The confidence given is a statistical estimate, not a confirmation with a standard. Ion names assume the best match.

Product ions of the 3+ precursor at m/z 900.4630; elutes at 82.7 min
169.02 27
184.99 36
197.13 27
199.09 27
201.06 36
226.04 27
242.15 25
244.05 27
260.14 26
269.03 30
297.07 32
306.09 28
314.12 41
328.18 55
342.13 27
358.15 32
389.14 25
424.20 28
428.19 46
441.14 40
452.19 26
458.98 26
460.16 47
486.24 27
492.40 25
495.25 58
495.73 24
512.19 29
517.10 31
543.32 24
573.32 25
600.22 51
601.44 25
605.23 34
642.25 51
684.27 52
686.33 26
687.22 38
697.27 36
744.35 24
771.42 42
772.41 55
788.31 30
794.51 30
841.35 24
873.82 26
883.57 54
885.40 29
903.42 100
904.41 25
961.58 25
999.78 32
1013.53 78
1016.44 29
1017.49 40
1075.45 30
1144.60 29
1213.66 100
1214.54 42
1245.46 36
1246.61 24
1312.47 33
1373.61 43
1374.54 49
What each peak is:
y2 +LK 260.14
y3 +E 389.14
y4 +A 460.16
y5 +I 573.32
y7 +AQ 772.41
y9 +LQ 1013.53
y11 +AE 1213.66
b3 +(cam)-KLE 428.19
b5 +GD 600.22
b7 +ST 788.31
b8 +D 903.42
b8^2+ 452.19
b9 +L 1016.44
b11 +ND 1245.46
b12 +Q 1373.61
b13^2+ +I 744.35
b18^2+ 999.78
y2-H2O 242.15
b8-H2O 885.40
b6 or b12^2+ 687.22
b8 13C 904.41
y11 13C 1214.54
b11 13C 1246.61
Proposed peptide: (cam)-KLEGDSTDLNDQIAELQAQIAELK
Reliability: 0.65
Also possible: K(cam)LEGDSTDLNDQIAELQAQIAELK, 0.05; something else, 0.30
The fragments leave the site open.
Neutral mass: 2698.367 Da

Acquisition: The enzyme used for digestion was trypsin. Fragmentation technique: HCD. Fragment masses are of low resolution, good to about 0.5 m/z.